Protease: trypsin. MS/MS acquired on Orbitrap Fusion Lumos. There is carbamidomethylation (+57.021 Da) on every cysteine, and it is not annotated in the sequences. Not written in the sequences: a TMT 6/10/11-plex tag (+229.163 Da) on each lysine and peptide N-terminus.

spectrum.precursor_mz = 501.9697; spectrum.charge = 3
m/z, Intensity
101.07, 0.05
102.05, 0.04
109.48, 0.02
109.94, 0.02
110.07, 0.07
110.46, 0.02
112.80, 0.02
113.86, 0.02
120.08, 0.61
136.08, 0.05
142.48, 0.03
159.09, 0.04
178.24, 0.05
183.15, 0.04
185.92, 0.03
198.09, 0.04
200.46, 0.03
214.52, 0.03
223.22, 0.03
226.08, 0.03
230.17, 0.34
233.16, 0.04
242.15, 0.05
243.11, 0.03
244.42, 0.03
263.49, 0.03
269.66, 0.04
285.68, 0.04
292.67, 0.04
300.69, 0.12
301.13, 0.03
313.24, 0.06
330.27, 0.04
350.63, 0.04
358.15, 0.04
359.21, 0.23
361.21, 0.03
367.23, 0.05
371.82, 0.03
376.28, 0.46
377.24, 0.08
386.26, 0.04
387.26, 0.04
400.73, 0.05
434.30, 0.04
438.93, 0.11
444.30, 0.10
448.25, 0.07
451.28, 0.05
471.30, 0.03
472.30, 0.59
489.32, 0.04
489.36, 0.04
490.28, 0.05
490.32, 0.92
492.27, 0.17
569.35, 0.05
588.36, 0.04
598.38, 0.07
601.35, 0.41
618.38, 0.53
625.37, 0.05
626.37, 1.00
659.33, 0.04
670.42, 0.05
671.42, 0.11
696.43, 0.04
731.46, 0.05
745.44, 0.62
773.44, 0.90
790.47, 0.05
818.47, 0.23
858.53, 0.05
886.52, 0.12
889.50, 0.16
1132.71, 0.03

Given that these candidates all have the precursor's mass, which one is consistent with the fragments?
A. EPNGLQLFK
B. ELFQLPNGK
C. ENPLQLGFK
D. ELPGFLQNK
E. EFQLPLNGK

Candidate D. Tally of matched b and y ions: 2 for A, 3 for B, 2 for C, 10 for D and 2 for E.

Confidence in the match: very strong
Fragment ions: y1 376.28 | y2 490.32 | y3 618.38 | y4 731.46 | b1 359.21 | b2 472.30 | b3 569.35 | b4 626.37 | b5 773.44 | b6 886.52 | y3-NH3 601.35 | a2 444.30 | a4 598.38 | a5 745.44 | a6 858.53 | internal-LQ 242.15 | internal-QN 243.11 | Imm-Q 101.07 | Imm-E 102.05 | Imm-F 120.08 | intact tag 230.17